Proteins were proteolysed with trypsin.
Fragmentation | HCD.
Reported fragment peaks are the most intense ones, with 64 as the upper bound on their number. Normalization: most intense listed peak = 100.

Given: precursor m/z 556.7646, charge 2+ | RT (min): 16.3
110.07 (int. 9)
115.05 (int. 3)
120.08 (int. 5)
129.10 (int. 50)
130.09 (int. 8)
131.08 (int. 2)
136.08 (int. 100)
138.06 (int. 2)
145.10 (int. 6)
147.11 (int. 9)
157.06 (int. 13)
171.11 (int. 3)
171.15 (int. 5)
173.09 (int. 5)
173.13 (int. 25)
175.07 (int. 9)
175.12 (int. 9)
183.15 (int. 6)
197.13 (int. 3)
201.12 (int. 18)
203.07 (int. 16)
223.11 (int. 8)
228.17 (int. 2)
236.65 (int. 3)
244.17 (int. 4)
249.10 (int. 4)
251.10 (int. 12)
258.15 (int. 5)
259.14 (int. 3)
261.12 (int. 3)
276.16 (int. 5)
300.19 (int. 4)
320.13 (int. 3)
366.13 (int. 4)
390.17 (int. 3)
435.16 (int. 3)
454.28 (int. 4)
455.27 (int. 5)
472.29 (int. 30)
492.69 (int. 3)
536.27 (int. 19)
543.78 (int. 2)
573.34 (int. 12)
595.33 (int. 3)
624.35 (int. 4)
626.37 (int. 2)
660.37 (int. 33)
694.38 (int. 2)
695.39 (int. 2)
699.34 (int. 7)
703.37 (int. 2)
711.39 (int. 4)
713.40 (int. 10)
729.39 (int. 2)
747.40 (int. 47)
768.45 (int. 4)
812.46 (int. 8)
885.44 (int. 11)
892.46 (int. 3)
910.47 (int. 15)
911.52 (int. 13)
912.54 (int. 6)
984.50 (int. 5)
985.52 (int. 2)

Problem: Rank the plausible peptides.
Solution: SDYSSTPVTR
Assignment confidence: 99%
Other contenders: none

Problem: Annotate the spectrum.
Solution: 136.08: immonium Y | 173.13: int(VT-28) | 175.07: a2 | 175.12: y1 | 197.13: int(PV) | 201.12: int(VT) | 203.07: b2 | 223.11: int(YS-28) | 251.10: int(YS) | 259.14: y2-17 | 366.13: b3 | 435.16: b4-18 | 454.28: y4-18 | 455.27: y4-17 | 472.29: y4 | 573.34: y5 | 660.37: y6 | 729.39: y7-18 | 747.40: y7 | 892.46: y8-18 | 910.47: y8